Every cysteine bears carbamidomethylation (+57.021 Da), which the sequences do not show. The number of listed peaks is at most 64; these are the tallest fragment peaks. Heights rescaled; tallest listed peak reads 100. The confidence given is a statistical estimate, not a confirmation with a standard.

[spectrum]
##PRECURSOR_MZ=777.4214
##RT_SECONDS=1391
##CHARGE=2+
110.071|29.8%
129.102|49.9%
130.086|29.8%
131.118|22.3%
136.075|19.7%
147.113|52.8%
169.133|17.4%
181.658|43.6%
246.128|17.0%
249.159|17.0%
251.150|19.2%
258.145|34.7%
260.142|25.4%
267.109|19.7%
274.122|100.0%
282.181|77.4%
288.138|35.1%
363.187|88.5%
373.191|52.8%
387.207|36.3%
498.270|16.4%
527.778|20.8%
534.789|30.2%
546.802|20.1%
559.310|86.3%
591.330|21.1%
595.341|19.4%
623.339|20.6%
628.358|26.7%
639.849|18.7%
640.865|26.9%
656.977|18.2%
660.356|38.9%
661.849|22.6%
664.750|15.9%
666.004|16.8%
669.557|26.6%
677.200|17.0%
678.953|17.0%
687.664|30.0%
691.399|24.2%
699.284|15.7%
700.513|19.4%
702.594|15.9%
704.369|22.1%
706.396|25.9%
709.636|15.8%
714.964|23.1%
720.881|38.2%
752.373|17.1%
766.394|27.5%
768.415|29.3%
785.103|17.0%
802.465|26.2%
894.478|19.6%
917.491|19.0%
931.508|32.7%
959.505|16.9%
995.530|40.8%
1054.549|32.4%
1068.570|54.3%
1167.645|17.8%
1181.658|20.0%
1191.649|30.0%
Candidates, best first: {"LCVLHEK[+14.0157]TPVSEK": "85%"}
Mods: methylation on K7
Precursor mass error: -0.0 ppm
Explained intensity: 59%
From protein: Albumin (ALB, P02769)
Location: 483-495
Neutral mass: 1552.828 Da
Ions assigned:
* 274.122 = b2
* 363.187 = y3
* 559.310 = y5
* 1068.570 = y9
* 147.113 = y1
* 373.191 = b3
* 129.102 = y1-H2O
* 995.530 = b8
* 660.356 = y6
* 720.881 = y12(2+)
* 258.145 = y2-H2O
* 931.508 = y8
* 534.789 = y9(2+)
* 1191.649 = b10
* 130.086 = y1-NH3
* 110.071 = imm(H)
* 768.415 = precursor-H2O(2+)
* 640.865 = y11(2+)
* 802.465 = y7
* 704.369 = b12(2+)
* 591.330 = y10(2+)
* 623.339 = b5
* 546.802 = b9(2+)
* 1181.658 = y10
* 267.109 = HE internal
* 894.478 = b7
* 595.341 = a5
* 251.150 = LH internal
* 639.849 = b11(2+)
* 752.373 = b6
* 246.128 = a2
* 498.270 = b8(2+)

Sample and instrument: The sample was obtained from Mus musculus. Experimental condition: material: keratinocytes; genotype: Cre-inducible TurboID-MAP3K1 transgenic. Peptides were produced with trypsin as the protease. MS instrument: Orbitrap Eclipse | fragmentation: HCD.